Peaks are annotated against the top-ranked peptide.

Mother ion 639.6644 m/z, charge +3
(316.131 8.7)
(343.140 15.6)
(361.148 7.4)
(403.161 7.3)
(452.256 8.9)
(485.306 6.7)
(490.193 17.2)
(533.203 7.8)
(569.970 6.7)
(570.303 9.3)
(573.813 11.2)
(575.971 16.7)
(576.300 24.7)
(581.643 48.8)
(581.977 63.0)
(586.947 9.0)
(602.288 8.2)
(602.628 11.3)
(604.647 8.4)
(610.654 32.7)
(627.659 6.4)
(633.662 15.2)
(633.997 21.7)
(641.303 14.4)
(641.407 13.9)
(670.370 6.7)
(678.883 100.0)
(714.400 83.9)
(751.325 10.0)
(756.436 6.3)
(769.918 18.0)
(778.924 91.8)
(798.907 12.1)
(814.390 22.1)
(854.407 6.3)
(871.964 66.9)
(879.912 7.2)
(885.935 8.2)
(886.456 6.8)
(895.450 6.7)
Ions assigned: {"485.31": "y4", "641.41": "y5 +R", "756.44": "y6 +D", "452.26": "y7²⁺ +F", "573.81": "y9²⁺ +KD", "678.88": "y11²⁺ +PL", "714.40": "y12²⁺ +A", "778.92": "y13²⁺ +E", "871.96": "y14²⁺ +W", "581.64": "y14³⁺", "610.65": "y15³⁺ +S", "361.15": "b3 +SSW", "490.19": "b4 +E", "885.94": "b15²⁺", "670.37": "y11-NH3²⁺", "769.92": "y13-H2O²⁺", "343.14": "b3-H2O", "633.66": "p-H2O³⁺", "634.00": "p-NH3³⁺", "403.16": "int(SWE)", "581.98": "y14³⁺ isotope"}
Interpretation: SSWEAPLKDFDRPLQK
Chance of being right: 99%
Competing matches: none found
Mods: none | Calculated mass: 1915.9792 Da | Precursor neutral mass: 1915.971 Da | Order taken from the database: P6-L7, K8-D9, P13-Q15

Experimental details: The sample was obtained from Flavobacterium sp. F52. The sample: strain: DSM2064 (UW101); material: whole cells; medium: minimal A medium with xyloglucan. Digestion was done with trypsin. The mass spectrometer was Orbitrap Fusion.